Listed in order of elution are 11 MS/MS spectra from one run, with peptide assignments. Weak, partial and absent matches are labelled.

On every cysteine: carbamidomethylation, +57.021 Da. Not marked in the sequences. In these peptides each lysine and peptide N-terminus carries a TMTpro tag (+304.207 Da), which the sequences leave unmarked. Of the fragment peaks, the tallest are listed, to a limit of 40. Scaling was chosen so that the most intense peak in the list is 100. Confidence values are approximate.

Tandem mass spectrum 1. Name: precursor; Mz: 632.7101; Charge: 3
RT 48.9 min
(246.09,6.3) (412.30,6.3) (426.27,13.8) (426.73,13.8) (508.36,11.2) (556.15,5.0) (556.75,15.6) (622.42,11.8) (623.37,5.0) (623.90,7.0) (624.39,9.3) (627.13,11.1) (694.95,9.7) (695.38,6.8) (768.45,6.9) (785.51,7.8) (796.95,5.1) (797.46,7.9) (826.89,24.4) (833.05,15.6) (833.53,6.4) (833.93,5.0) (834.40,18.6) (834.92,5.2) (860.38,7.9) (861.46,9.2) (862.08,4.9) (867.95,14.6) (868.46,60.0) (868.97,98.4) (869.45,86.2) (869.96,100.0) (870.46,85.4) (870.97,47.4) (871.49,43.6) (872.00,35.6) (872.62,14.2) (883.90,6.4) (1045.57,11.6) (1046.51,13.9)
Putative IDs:
- GGKPYYNGK	90%
Ion assignments:
b3-17 834.40
b5^2 556.75
b3^2 426.73
y3 622.42
y6 1045.57
y2 508.36
precursor-18^3 627.13
b7^2 694.95
y4 785.51
b3-18 833.53
y3 13C 623.37

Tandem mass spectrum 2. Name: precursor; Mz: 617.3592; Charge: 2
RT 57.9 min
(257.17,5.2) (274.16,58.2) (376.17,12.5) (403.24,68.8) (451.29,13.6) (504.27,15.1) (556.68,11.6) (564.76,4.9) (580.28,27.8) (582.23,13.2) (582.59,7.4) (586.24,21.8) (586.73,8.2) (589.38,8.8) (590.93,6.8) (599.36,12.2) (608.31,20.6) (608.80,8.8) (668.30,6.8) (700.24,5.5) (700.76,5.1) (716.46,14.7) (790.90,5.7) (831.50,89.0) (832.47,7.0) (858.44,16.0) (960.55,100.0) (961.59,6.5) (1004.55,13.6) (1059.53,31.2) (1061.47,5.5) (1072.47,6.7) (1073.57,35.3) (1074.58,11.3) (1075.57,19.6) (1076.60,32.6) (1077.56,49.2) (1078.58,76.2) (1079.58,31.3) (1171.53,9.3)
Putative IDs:
- AQLVDEVR	99%
Ion assignments:
b6 960.55
b5 831.50
y3 403.24
y2 274.16
b7 1059.53
precursor-18^2 608.31
y7 858.44
b2 504.27
b4 716.46
b1 376.17
b3-18 599.36
a3 589.38
b5 13C 832.47
b6 13C 961.59
y2-17 257.17

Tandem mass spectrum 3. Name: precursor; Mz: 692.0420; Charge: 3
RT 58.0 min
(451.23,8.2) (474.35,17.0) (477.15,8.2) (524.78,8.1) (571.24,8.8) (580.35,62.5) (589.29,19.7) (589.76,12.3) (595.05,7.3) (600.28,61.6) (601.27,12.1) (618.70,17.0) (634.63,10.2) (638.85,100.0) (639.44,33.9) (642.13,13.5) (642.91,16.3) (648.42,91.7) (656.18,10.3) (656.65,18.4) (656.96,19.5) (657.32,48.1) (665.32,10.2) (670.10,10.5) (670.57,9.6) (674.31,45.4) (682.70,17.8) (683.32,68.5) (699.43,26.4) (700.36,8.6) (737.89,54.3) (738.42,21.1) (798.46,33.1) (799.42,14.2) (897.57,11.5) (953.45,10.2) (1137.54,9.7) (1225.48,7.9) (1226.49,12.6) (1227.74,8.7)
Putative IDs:
- QGETQVTEVVVPAGAER	90%
Ion assignments:
b9^2 638.85
b8-18^2 580.35
y6 600.28
b11^2 737.89
y8 798.46
y7 699.43
b8^2 589.29
y8 13C 799.42
y6 13C 601.27
y9 897.57
y7 13C 700.36

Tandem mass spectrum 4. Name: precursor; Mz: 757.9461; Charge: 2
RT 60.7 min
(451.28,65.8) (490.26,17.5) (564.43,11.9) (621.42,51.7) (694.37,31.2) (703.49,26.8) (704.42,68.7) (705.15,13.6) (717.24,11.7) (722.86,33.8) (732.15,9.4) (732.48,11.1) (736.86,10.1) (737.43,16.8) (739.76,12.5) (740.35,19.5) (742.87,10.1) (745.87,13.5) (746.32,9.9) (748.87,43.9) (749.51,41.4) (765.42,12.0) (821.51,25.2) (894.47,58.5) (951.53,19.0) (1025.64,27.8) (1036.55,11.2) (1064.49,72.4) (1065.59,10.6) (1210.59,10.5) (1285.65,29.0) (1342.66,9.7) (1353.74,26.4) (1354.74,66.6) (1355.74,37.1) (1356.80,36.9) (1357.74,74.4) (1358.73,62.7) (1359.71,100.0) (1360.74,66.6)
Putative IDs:
- GQGFAEGIK	99%
Ion assignments:
b8 1064.49
y1 451.28
b6 894.47
y3 621.42
precursor-18^2 748.87
b4 694.37
y7 1025.64
y5 821.51
b7 or y6-17 951.53
b2 490.26
a5 737.43
b5 765.42
y2 564.43
a8 1036.55
y4-18 732.48
b8 13C 1065.59

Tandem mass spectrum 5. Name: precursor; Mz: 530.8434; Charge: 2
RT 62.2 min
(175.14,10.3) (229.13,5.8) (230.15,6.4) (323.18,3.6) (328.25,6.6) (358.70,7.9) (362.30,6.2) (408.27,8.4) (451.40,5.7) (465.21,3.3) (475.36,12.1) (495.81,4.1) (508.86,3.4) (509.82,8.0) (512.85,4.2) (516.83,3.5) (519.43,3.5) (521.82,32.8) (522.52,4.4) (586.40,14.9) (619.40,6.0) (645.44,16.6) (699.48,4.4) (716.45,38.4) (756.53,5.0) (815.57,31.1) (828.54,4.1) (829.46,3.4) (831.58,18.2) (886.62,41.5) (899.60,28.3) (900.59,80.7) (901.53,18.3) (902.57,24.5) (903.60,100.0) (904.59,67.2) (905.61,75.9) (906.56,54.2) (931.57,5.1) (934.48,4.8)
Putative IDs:
- GIGLAVAR	65%
- GLGLAVAR	30%
The I/L forms fit the peaks equally well.
Ion assignments (first sequence):
b7 886.62
b5 716.45
precursor-18^2 521.82
b6 815.57
b4 645.44
y6 586.40
b2 475.36
y1 175.14
y3-17 328.25
b1 362.30
y2-17 229.13
y7 699.48

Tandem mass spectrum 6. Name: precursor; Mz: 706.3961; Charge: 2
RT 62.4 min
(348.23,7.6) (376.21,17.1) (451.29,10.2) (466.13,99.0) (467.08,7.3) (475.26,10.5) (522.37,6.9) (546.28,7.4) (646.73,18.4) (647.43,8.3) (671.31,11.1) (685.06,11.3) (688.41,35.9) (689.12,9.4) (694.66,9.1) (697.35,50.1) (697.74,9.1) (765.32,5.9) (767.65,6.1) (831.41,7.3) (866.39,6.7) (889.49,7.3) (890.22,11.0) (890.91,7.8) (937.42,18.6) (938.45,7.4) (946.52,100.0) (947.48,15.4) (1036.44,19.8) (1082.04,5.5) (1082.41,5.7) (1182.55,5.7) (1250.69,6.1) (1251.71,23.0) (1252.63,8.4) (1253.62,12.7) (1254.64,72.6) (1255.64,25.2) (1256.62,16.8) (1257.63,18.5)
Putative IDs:
- AVATALDAGYR	99%
Ion assignments:
b7 946.52
y4 466.13
precursor-18^2 697.35
y10 1036.44
y9 937.42
b1 376.21
b7 13C 947.48
b2 475.26
b4 647.43
a1 348.23
b3 546.28
y9 13C 938.45
y4 13C 467.08
b6 831.41
y8 866.39
y7 765.32

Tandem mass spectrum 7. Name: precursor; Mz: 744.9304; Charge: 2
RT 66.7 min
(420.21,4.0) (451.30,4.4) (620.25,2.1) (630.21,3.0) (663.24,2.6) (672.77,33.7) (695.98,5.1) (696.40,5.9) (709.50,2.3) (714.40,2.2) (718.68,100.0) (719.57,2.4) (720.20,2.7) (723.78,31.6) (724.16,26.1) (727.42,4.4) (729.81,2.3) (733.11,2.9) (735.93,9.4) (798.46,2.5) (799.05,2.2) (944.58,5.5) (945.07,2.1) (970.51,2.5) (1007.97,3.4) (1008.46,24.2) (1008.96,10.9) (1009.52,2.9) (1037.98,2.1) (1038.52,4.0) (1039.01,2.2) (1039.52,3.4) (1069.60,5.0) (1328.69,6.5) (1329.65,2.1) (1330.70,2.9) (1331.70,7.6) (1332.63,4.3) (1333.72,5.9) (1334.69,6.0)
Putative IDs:
- DVTAAFEK	90%
Ion assignments:
precursor-18^2 735.93
y7 1069.60
y1 451.30
y3 727.42
b7 1038.52
b1 420.21
y4 798.46
y6 970.51
y3-18 709.50
b3 620.25

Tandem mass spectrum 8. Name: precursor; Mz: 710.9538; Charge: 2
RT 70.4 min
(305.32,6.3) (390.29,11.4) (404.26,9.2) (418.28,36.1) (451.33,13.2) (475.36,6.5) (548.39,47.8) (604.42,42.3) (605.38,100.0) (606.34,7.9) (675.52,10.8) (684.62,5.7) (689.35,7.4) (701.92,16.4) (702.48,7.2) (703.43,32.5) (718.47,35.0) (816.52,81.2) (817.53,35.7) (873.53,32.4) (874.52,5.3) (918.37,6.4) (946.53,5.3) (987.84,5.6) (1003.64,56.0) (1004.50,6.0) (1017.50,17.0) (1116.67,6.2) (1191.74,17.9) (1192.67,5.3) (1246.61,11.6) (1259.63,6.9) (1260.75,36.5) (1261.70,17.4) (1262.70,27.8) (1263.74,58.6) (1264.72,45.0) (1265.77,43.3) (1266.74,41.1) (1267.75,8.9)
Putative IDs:
- IGEVIGPK	99%
Ion assignments:
y3 605.38
b5 816.52
y7 1003.64
y2 548.39
b3 604.42
b1 418.28
y5 817.53
y4 718.47
b4 703.43
b6 873.53
precursor-18^2 701.92
y1 451.33
a1 390.29
a4 675.52
y3 13C 606.34
b2 475.36
y7 13C 1004.50
b6 13C 874.52
y6 946.53

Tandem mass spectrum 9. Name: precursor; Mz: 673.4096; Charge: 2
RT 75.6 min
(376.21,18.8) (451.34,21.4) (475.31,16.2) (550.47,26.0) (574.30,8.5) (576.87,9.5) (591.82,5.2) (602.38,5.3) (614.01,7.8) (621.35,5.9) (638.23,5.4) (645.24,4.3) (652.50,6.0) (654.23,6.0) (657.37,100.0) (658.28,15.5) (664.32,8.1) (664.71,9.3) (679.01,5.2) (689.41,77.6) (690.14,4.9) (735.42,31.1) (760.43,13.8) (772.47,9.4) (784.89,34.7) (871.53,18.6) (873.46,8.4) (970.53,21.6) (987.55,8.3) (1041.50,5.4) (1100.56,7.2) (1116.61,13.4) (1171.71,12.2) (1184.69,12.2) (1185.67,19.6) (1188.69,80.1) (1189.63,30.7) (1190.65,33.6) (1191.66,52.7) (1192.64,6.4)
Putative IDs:
- AVVDALNIAR	99%
Ion assignments:
y6 657.37
b4 689.41
y9 970.53
b1 376.21
y8 871.53
b2 475.31
y6 13C 658.28
b5 760.43
b9 1171.71
y7 772.47
precursor-18^2 664.71
b3 574.30
b6 873.46
b7 987.55
b8 1100.56

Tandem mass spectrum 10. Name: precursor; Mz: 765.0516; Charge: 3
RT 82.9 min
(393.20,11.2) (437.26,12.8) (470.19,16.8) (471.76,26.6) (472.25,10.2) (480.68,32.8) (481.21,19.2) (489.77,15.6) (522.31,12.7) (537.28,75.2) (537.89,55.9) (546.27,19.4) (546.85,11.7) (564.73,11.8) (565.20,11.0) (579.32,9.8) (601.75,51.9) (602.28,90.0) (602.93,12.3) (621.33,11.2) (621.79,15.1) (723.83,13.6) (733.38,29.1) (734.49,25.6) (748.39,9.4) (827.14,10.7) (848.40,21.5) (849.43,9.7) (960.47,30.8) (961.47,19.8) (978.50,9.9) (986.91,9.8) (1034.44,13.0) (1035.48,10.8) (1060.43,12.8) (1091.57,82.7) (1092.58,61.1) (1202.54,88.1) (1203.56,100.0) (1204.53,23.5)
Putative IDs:
- GEIGTESLPAWDGPGEAFR	90%
Ion assignments:
y11 1202.54
b8 1091.57
b8 13C 1092.58
y11^2 601.75
b7-18 960.47
y7 733.38
y8 848.40
b7-18 13C 961.47
b7^2 489.77
b11^2 723.83
y9 1034.44
b18^2 1060.43
y4 522.31
y3 393.20
b10-18^2 621.33
y9 13C 1035.48
b7 978.50
b17^2 986.91
y5 579.32
y8 13C 849.43

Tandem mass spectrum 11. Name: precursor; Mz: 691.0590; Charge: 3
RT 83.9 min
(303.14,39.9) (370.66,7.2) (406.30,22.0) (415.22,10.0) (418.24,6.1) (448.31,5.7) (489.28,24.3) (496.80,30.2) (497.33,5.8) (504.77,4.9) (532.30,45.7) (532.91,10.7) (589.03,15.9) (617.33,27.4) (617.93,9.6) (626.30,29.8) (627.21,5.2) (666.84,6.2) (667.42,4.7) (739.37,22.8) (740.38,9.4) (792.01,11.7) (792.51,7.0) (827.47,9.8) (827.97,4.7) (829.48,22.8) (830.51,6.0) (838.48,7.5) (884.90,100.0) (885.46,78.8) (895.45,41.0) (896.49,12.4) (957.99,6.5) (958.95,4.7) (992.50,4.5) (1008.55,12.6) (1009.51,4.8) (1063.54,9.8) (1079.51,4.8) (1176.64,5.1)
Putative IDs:
- IAPATAYALGVLHADQR	99%
Ion assignments:
b15^2 884.90
b8^2 532.30
y8 895.45
y2 303.14
b7^2 496.80
y5 626.30
b10^2 617.33
b2 or y4 489.28
b6 829.48
y6 739.37
b9^2 589.03
y9 1008.55
y8 13C 896.49
y15^2 or b13^2 792.01
y11^3 or b6^2 415.22
b14^2 or y16^2 827.47
b8 1063.54
y6 13C 740.38
y7 838.48
b11^2 666.84
b6 13C 830.51
y8^2 448.31
y5 13C 627.21
b9 1176.64
y9^2 504.77
y9 13C 1009.51
y10 1079.51
b7 992.50

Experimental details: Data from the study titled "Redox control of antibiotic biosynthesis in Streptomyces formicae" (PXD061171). organism=Streptomyces formicae. The sample: material: whole-cell biomass; medium: SFM agar; time: 5 days growth. Proteins were cut into peptides with trypsin. Spectra were recorded on Orbitrap Eclipse using CID fragmentation. MS2 resolution: low (0.5 m/z tolerance).